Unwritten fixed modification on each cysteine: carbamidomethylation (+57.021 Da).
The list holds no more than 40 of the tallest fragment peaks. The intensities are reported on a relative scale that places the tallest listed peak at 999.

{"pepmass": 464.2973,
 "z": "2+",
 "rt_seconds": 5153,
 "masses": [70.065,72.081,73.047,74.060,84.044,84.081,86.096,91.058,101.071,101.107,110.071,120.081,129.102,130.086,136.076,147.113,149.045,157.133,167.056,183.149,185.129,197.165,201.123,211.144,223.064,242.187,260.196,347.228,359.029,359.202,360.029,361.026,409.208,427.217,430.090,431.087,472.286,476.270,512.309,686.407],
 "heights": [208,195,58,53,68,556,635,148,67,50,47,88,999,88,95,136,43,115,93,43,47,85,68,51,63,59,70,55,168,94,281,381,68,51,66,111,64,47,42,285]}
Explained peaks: {"147.11": "y1 +K", "260.20": "y2 +L", "347.23": "y3 +S", "476.27": "y4 +E", "686.41": "y6 +PL", "242.19": "b2 +KL", "129.10": "y1-H2O", "130.09": "y1-NH3", "101.11": "a1", "427.22": "PLES internal", "70.07": "imm P", "84.04": "imm E-H2O", "84.08": "imm K-NH3", "86.10": "imm L/I"}
Rank 1: KLPLESLK, probability 99%
Mods: none
Theoretical neutral mass: 926.5801 Da
Precursor mass error: -0.0 ppm
Explained intensity: 56%
Neutral mass: 926.580 Da

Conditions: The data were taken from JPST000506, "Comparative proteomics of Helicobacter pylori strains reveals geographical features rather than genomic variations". The proteins were cleaved with trypsin.